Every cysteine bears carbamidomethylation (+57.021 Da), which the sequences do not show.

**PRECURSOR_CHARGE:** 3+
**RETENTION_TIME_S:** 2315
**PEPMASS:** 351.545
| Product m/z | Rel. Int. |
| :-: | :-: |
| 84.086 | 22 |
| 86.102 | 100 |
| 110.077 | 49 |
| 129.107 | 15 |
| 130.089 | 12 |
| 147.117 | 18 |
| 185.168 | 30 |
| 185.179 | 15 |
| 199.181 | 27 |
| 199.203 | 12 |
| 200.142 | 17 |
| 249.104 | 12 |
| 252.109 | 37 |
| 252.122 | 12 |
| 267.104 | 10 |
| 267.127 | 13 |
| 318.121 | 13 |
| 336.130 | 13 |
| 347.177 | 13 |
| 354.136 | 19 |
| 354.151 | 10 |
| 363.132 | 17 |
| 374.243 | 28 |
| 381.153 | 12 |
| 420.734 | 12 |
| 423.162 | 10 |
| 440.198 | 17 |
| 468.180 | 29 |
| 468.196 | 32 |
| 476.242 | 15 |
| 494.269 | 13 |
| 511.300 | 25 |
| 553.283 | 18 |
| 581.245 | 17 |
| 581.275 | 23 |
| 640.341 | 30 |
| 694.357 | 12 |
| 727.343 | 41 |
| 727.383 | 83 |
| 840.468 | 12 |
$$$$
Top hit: VLLSEHNIK (0.99)
Chemical formula: C47H81N13O14; Monoisotopic mass: 1051.6026 Da; Share of listed intensity explained: 30%; From protein: Flavin-dependent thymidylate synthase (thyX, Q9ZJ93); Position in protein: 134-142; Precursor neutral mass: 1051.613 Da
Identified fragments: 130.089 is y1-NH3, 147.117 is y1, 185.168 is a2, 374.243 is y3, 381.153 is int. EHN, 420.734 is y7++, 494.269 is y4-NH3, 511.300 is y4, 640.341 is y5, 727.383 is y6, 840.468 is y7

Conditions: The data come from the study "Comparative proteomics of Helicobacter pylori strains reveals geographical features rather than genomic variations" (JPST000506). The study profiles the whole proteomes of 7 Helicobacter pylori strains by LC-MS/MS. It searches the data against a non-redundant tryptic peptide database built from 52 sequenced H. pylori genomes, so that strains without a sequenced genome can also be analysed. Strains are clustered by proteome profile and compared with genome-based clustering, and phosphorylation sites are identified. Experimental condition: organism: Helicobacter pylori. Cleavage enzyme: trypsin.